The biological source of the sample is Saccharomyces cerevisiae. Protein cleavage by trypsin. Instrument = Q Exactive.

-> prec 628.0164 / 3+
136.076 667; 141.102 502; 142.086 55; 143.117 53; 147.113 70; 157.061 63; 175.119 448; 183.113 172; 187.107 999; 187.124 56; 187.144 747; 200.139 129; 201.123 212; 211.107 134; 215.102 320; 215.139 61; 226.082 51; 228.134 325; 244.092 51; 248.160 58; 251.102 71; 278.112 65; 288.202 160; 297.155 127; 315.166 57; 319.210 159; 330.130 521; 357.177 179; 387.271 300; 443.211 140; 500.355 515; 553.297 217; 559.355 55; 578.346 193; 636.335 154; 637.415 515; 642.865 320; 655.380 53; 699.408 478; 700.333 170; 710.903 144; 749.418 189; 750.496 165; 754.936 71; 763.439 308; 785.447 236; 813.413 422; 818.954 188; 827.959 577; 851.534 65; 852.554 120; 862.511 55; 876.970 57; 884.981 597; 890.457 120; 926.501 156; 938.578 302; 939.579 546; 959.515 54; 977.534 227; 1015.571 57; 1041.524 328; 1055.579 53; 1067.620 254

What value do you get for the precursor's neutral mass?
1881.027 Da, i.e. (m/z − 1.00728) × 3.

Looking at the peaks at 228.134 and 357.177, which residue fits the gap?
Measured gap 129.043 versus residue mass 129.043: a match to glutamate (E).

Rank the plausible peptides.
INEQLETLRPEILSAR
Probability: 99%

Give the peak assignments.
- y(1), 175.12
- a(2), 200.14
- b(2)-NH3, 211.11
- b(2), 228.13
- b(3), 357.18
- y(5), 559.36
- y(10) 2+, 578.35
- y(11) 2+, 642.87
- y(12) 2+, 699.41
- y(13) 2+, 763.44
- y(7), 785.45
- b(14) 2+, 818.95
- y(14) 2+, 827.96
- y(15) 2+, 884.98
Likely co-fragmented peptide: DVDILM(+15.99)GTFTK (2+, m/z 628.32): y(1) 147.11, b(2) 215.10, y(2) 248.16, b(3) 330.13, b(4) 443.21, y(5) 553.30, y(6) 700.33, y(7) 813.41, y(8) 926.50, y(9) 1041.52